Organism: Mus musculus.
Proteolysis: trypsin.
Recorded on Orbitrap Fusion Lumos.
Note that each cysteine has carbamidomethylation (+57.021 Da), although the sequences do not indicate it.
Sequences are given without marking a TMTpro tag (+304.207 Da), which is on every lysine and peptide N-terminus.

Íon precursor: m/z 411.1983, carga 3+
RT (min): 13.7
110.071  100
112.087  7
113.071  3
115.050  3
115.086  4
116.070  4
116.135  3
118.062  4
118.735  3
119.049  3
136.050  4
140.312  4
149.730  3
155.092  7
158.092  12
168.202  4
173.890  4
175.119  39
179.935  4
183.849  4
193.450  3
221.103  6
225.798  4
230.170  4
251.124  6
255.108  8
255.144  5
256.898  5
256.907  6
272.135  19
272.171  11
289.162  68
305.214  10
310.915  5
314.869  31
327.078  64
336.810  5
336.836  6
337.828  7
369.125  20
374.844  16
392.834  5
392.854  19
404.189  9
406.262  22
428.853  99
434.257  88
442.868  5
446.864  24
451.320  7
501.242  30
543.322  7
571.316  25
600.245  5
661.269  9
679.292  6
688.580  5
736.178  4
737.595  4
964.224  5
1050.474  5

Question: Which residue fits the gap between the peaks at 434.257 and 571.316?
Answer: gap=137.059; residue=histidine (H); residue mass=137.059

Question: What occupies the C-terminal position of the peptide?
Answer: Arginine, symbol R.

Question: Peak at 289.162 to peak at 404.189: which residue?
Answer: The difference is 115.027, which corresponds to aspartate (D), residue mass 115.027.

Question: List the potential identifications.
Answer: {"EHCPDNR": 0.99}

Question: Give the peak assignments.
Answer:
mz,ion
175.119,y1
289.162,y2
404.189,y3
501.242,y4
251.124,y4++
661.269,y5
434.257,b1
571.316,b2
158.092,y1-NH3
272.135,y2-NH3
406.262,a1
543.322,a2
110.071,Imm-H
112.087,Imm-R-NH3
305.214,whole tag

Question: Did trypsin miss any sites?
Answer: There are none.

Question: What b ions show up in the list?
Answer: b1 and b2.

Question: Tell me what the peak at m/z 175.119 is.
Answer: The ion at m/z 175.119 is y1, corresponding to the last residue (R), charge 1+.

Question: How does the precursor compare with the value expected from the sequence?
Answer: The m/z should be 411.1985 in theory, so the error is -0.4 ppm.